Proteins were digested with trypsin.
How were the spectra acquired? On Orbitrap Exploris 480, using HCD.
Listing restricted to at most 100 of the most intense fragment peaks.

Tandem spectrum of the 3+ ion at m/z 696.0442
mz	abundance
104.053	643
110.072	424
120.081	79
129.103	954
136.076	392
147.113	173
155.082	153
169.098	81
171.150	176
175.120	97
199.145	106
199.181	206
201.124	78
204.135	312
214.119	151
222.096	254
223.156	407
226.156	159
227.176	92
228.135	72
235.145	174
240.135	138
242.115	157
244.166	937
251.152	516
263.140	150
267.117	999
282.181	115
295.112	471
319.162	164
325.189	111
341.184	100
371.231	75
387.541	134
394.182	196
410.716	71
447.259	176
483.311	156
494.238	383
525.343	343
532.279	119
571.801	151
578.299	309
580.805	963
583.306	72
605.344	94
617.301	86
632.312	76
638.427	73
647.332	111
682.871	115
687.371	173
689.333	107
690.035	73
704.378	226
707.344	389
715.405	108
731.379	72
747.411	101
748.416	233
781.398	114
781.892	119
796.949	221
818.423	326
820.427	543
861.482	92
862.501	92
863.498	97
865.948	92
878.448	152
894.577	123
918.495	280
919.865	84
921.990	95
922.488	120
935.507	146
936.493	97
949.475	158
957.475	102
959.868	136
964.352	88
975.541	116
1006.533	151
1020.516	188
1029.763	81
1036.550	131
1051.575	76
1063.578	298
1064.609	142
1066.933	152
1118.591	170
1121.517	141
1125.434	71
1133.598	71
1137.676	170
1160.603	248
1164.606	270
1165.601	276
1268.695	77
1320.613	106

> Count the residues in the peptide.
It contains 21 residues.

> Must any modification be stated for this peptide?
No reportable modification.

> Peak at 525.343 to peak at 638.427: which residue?
That is a gap of 113.084, so it matches leucine or isoleucine (L/I) (residue mass 113.084).

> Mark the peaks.
147.113: y1 | 244.166: y2 | 525.343: y5 | 638.427: y6 | 894.577: y9 | 483.311: y10++ | 1137.676: y12 | 1268.695: y13 | 748.416: y15++ | 796.949: y16++ | 861.482: y17++ | 918.495: y19++ | 251.152: b2 | 494.238: b5 | 704.378: b7 | 818.423: b8 | 949.475: b9 | 1121.517: b11 | 1320.613: b14 | 781.398: b16++ | 921.990: b19++ | 129.103: y1-H2O | 226.156: y2-H2O | 682.871: y14-H2O++ | 223.156: a2 | 690.035: prec-H2O+++ | 228.135: int(LGG) | 282.181: int(IPA) | 325.189: int(PLN) | 104.053: imm M | 110.072: imm H | 922.488: b19++ isotope

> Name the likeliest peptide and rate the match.
HLGGEPLNMGDAGAKIPALPK
Est. probability: 0.99

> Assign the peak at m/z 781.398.
What appears at m/z 781.398 is b16++, namely the first 16 residues (HLGGEPLNMGDAGAKI), charge 2+.

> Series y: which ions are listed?
y1, y2, y5, y6, y9, y10, y12, y13, y15, y16, y17 and y19.

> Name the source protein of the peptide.
DUF3786 domain-containing protein (SAMN02745219_00942, A0A1M6DKE7, Desulfofundulus thermosubterraneus), residues 131 to 151.

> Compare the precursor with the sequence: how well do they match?
The error is +3.2 ppm relative to the theoretical m/z of 696.0420.